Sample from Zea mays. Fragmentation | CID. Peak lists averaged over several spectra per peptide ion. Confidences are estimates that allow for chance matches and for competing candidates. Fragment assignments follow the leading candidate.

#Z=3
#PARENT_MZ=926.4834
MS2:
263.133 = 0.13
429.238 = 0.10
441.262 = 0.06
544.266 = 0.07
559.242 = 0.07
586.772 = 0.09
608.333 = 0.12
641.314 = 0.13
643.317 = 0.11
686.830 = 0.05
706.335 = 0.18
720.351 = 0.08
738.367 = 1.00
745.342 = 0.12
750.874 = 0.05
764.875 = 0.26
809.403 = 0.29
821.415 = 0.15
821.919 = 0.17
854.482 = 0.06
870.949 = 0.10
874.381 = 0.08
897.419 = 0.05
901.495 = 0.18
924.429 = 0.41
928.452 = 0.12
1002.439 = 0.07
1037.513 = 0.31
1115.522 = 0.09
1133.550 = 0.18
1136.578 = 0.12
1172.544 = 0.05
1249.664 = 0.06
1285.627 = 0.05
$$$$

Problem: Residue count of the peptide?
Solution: It contains 28 residues.

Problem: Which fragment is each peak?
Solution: 429.238 = y5, 544.266 = y6, 641.314 = y7, 738.367 = y8, 809.403 = y9, 924.429 = y10, 1037.513 = y11, 1136.578 = y12, 1249.664 = y13, 821.415 = y25³⁺, 559.242 = b5, 745.342 = b7, 874.381 = b8, 1002.439 = b9, 1115.522 = b10, 1172.544 = b11, 1285.627 = b12, 441.262 = int(LVLD)

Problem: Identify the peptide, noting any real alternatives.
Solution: FAPDQSVEQLGLSGVLVLDAPPN(+0.98)GPAGK, 99%